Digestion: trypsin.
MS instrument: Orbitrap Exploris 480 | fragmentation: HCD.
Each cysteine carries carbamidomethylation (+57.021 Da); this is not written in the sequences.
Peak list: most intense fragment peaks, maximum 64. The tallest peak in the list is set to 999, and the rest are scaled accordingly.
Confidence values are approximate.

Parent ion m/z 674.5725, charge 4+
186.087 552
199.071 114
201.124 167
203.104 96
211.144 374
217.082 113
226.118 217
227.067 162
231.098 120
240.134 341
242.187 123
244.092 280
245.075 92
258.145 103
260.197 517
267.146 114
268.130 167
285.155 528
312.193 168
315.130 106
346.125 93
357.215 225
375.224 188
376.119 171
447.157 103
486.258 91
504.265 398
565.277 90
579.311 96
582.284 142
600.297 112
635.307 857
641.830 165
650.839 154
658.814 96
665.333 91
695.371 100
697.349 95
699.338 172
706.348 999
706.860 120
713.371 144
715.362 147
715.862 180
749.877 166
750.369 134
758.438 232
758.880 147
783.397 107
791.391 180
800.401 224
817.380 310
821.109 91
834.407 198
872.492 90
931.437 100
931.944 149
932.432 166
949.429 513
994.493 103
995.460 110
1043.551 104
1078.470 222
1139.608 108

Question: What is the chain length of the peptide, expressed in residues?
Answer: The peptide is 24 residues long.

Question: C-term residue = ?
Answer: Lysine [K].

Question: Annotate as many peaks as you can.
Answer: 260.197: y2+ +IK, 375.224: y3+ +D, 504.265: y4+ +E, 635.307: y5+ +M, 706.348: y6+ +A, 834.407: y7+ +Q, 949.429: y8+ +D, 1078.470: y9+ +E, 699.338: y19+++, 258.145: b2+ +EK, 357.215: b3+ +V, 600.297: b5+ +NE, 713.371: b6+ +L, 800.401: b7+ +S, 1043.551: b9+ +KD, 650.839: b12++ +IGS, 715.362: b13++ +E, 758.880: b14++ +S, 931.437: b17++ +TED, 995.460: b18++ +Q, 242.187: y2-H2O+, 486.258: y4-H2O+, 817.380: y7-NH3+, 240.134: b2-H2O+, 582.284: b5-H2O+, 695.371: b6-H2O+, 783.397: b7-NH3+, 1139.608: b10-NH3+, 641.830: b12-H2O++, 706.860: b13-NH3++, 749.877: b14-H2O++, 750.369: b14-NH3++, 199.071: internal-SE-H2O, 201.124: internal-LS, 203.104: internal-TE-CO, 217.082: internal-SE, 227.067: internal-ED-H2O, 231.098: internal-TE, 244.092: internal-NE, 245.075: internal-ED, 315.130: internal-DQA, 346.125: internal-TED, 376.119: internal-MED, 447.157: internal-AMED, 715.862: b13++ isotope, 931.944: b17++ isotope

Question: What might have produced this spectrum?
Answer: EKVNELSKDIGSESTEDQAMEDIK
Probability correct: 99%

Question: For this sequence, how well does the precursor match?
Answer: We calculate m/z 674.5708, so the error is +2.5 ppm.